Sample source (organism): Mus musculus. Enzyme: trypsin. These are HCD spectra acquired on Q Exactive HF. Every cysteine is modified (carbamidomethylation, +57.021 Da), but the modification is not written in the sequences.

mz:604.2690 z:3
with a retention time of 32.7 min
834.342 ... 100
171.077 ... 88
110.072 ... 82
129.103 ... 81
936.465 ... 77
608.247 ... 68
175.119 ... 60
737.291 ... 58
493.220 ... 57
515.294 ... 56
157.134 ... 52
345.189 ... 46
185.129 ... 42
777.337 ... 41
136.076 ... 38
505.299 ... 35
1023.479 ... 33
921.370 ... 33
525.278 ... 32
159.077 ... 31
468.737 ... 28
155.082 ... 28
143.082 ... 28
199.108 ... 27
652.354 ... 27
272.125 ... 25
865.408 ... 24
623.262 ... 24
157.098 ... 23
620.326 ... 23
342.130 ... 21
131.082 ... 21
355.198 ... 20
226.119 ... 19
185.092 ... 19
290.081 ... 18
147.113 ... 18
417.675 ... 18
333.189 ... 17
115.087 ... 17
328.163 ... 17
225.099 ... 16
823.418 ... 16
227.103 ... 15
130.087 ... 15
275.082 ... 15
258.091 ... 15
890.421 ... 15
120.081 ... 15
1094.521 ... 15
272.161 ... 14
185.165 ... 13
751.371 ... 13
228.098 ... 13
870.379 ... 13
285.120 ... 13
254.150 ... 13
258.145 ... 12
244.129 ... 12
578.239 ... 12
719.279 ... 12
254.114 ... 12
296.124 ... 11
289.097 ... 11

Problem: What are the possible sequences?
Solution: KNCGYPGISPEDCASR [0.99]

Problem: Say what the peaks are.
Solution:
ion	m/z
y7	834.342
y5	608.247
y1	175.119
y6	737.291
y4	493.220
b7	777.337
immonium Y	136.076
y8	921.370
b5	623.262
internal-PED	342.130
internal-PGIS	355.198
b2-NH3	226.119
y7²⁺	417.675
y3	333.189
b8	890.421
internal-GIS	258.145
y6-H2O	719.279
Probably mixed in: IASANMDGTSLK/2 at m/z 604.30, with y1 147.113, b2 185.129, b3 272.161, y5 505.299, y6 620.326, y7 751.371, y8 865.408, y10 1023.479, y11 1094.521